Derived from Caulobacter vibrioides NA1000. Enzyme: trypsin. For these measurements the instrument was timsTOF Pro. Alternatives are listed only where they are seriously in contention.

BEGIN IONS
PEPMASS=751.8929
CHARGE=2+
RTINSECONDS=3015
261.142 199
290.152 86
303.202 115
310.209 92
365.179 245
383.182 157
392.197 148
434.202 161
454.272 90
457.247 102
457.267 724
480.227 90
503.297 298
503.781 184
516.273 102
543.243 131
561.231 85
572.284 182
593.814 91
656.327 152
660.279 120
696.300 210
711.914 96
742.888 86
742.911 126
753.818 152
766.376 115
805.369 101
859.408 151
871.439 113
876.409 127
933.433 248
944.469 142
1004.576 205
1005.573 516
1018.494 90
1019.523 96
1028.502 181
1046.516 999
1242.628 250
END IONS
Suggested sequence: YVQLQEDGLPVLE (prob. 75%)
Precursor neutral mass: 1501.771 Da
Ion assignments: y2 = 261.14 | y4 = 457.27 | parent-H2O(2+) = 742.89 | y8 = 871.44 | b7 = 876.41 | b8 = 933.43 | b9-H2O = 1028.50 | b9 = 1046.52 | b11 = 1242.63